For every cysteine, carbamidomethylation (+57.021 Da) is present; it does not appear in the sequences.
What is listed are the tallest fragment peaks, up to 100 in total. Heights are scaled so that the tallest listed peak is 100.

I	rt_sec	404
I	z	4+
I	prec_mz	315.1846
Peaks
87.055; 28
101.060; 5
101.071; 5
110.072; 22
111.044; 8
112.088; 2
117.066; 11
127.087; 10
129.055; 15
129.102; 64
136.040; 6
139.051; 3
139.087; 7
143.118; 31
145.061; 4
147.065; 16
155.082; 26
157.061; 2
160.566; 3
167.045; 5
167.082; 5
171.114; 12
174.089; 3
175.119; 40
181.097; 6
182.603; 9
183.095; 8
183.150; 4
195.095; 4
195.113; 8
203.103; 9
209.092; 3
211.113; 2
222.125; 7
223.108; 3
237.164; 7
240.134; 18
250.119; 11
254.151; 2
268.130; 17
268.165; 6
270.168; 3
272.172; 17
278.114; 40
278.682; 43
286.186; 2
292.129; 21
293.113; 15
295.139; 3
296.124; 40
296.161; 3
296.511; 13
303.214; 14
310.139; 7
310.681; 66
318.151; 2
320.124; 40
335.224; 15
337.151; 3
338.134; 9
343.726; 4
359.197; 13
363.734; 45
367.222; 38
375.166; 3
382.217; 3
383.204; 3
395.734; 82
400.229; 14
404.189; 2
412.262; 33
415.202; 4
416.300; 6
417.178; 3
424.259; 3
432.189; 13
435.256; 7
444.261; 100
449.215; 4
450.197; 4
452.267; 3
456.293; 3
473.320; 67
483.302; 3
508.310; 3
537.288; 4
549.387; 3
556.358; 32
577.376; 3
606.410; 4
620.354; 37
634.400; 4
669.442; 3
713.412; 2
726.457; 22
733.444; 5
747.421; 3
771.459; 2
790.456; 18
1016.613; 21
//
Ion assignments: y1 at 175.119, y2 at 272.172, y3 at 400.229, y4 at 537.288, y6 at 747.421, y7++ at 452.267, y8 at 1016.613, b2 at 145.061, y3-H2O at 382.217, y3-NH3 at 383.204, b6-NH3++ at 296.161, a2 at 117.066, prec-H2O++++ at 310.681, Imm-Q at 101.071, Imm-H at 110.072, Imm-R-NH3 at 112.088
Proposed peptide: SGPIRPLHQPR
Confidence: good, 90%
Mods: none
Chemical formula: C55H92N20O14
Error: -0.7 ppm
Backbone bonds with an ion: 8 of 10
Protein match: Rap-GAP domain-containing protein (SMACR_04481, A0A8S8ZYB2)
Position in protein: 681-691
Precursor neutral mass: 1256.709 Da
Probable co-eluting peptide: NEKPGLM(+15.99)GLKR/4 at m/z 315.43, with y2 at 303.214, y3 at 416.300, y4 at 473.320, y5 at 620.354, y7 at 790.456

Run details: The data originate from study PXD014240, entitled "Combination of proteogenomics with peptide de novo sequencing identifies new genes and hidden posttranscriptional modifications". Taxonomy: Sordaria macrospora. The sample: strain: R19027 (wild type); genotype: wild type; genome: PRJNA391581; material: mycelium; time: 7 days; medium: BMM liquid medium; method: trypsin digestion, pH 8. The protein sample was treated with trypsin for digestion.